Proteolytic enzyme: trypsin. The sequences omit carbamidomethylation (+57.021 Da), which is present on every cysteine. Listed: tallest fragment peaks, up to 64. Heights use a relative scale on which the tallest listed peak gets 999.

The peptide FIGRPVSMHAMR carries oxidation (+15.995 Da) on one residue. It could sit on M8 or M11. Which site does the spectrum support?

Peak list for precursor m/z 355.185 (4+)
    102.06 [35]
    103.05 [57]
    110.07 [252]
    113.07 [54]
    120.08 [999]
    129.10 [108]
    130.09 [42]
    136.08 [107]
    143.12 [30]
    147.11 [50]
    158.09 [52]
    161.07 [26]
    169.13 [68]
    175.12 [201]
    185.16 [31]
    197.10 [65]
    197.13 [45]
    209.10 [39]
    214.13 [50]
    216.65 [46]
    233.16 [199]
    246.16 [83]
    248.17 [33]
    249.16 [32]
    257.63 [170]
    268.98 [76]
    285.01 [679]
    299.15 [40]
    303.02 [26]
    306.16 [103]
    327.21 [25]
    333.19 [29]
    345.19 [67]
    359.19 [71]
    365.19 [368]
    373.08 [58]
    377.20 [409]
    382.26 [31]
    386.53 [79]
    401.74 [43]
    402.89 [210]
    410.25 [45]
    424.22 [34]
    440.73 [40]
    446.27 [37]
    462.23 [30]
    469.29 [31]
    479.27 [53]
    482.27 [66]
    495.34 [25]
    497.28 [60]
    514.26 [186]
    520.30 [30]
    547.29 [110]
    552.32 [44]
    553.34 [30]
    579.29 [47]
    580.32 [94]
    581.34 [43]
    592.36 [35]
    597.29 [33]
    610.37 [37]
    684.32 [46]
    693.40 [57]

Localized to M8: FIGRPVSM[+15.9949]HAMR. Ion evidence (y4 2+ at 257.63, y3 at 377.20 and y4 at 514.26) fits M8, not M11.

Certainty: high
Matched peaks: 110.07 H immonium, 120.08 F immonium, 158.09 y1-NH3, 169.13 internal PV-CO, 175.12 y1, 197.13 internal PV, 209.10 internal HA, 214.13 internal GR, 233.16 a2, 257.63 y4 2+, 306.16 y2, 327.21 internal IGR, 377.20 y3, 386.53 y10 3+, 410.25 internal GRPV, 424.22 y11 3+, 514.26 y4, 547.29 y10-CH4SO 2+, 579.29 y10 2+, 597.29 y5-CH4SO, 684.32 y6-CH4SO